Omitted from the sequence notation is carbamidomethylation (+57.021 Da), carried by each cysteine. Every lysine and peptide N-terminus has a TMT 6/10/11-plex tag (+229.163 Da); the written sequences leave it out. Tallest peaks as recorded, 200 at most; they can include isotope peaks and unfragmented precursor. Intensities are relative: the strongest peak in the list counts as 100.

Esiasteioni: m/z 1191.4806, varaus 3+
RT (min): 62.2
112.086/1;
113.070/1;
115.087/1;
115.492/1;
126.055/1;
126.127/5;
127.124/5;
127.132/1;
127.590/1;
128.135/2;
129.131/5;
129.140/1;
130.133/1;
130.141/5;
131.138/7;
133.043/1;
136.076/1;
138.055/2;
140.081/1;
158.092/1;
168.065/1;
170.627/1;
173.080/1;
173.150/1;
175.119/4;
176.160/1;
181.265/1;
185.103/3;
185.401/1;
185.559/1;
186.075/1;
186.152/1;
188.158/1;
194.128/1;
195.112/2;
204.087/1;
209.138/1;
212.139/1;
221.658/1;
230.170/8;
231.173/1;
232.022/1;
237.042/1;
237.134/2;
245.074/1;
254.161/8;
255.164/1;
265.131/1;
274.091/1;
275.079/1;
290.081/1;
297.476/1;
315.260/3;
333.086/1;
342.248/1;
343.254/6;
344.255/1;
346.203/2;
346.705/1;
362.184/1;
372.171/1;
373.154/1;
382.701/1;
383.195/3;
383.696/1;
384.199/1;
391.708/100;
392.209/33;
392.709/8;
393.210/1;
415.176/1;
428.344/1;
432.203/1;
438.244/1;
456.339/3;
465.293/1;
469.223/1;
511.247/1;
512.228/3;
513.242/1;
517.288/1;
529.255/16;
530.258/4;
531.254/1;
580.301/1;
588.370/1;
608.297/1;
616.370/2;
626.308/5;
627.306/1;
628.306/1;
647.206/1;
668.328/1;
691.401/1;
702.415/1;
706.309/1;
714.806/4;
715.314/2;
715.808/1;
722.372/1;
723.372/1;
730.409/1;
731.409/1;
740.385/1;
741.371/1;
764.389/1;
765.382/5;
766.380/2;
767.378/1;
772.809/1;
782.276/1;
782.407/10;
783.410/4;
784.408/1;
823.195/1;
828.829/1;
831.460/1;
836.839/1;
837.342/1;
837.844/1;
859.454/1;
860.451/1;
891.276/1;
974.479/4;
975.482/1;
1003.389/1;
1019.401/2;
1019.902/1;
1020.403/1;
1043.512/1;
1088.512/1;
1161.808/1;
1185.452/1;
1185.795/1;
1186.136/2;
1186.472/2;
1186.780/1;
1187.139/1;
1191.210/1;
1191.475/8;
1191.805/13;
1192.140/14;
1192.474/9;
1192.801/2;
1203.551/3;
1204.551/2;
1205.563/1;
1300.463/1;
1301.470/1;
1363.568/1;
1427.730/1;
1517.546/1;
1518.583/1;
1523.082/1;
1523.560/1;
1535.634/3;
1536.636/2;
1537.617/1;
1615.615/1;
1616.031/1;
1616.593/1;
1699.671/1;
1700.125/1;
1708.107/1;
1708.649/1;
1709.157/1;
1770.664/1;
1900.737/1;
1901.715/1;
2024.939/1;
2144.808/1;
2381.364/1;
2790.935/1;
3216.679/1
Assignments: 175.119 = y1 +R | 432.203 = y3 +PC | 529.255 = y4 +P | 265.131 = y4^2 | 782.407 = y6 +PR | 391.708 = y6^2 | 714.806 = y11^2 | 836.839 = y13^2 +ED | 1019.401 = y16^2 +YSD | 1185.452 = y19^2 +CGD | 343.254 = b1 +L | 456.339 = b2 +L | 616.370 = b3 +C | 730.409 = b4 +N | 859.454 = b5 +E | 974.479 = b6 +D | 1088.512 = b7 +N | 1203.551 = b8 +D | 1363.568 = b9 +C | 1535.634 = b11 +GD | 1900.737 = b14 +YSD | 2144.808 = b16 +ED | 1699.671 = b26^2 | 158.092 = y1-NH3 | 415.176 = y3-NH3 | 511.247 = y4-H2O | 512.228 = y4-NH3 | 668.328 = y5-NH3 | 765.382 = y6-NH3 | 383.195 = y6-NH3^2 | 1770.664 = y14-NH3 | 315.260 = a1 | 428.344 = a2 | 588.370 = a3 | 702.415 = a4 | 831.460 = a5 | 1191.475 = precursor^3 | 195.112 = internal PP | 254.161 = internal PR | 275.079 = internal CN | 290.081 = internal CE | 333.086 = internal DCG | 608.297 = internal PRPPC | 112.086 = immonium R-NH3 | 133.043 = immonium C(cam) | 136.076 = immonium Y | 230.170 = tag ion | 126.127 = tag reporter | 127.124 = tag reporter | 127.132 = tag reporter | 128.135 = tag reporter | 129.131 = tag reporter | 129.140 = tag reporter | 130.133 = tag reporter | 130.141 = tag reporter | 131.138 = tag reporter | 231.173 = tag ion+i | 255.164 = internal PR+i | 344.255 = b1+i | 383.696 = y6-NH3^2+i | 384.199 = y6-NH3^2+2i | 392.209 = y6^2+i | 392.709 = y6^2+2i | 393.210 = y6^2+3i | 530.258 = y4+i | 715.314 = y11^2+i | 731.409 = b4+i | 766.380 = y6-NH3+i | 767.378 = y6-NH3+2i | 783.410 = y6+i | 784.408 = y6+2i | 837.342 = y13^2+i | 837.844 = y13^2+2i | 860.451 = b5+i | 975.482 = b6+i | 1019.902 = y16^2+i | 1020.403 = y16^2+2i | 1191.805 = precursor^3+i | 1192.140 = precursor^3+2i | 1192.474 = precursor^3+3i | 1204.551 = b8+i | 1205.563 = b8+2i | 1536.636 = b11+i
Leading candidate: LLCNEDNDCGDYSDEDNCEQDPRPPCR
P(correct): 99%
Modified residues: only the fixed ones; Formula: C137[13C]4H215N42[15N]O58S4; Error: +0.5 ppm; Intensity explained: 84%; Species: Bos taurus; Order taken from the database: G10-D11, Y12-D14, E15-D16, N17-D21, P22-R23, P25-C26

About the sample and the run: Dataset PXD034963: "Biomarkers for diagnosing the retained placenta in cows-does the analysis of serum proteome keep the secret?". Taxonomy: Bos taurus. Experimental condition: material: serum; time: 12-24 h after calving; mixed groups: retained placenta and physiologic puerperium samples plus pooled internal standard. The proteins were cleaved with trypsin. Analysis was carried out on Q Exactive.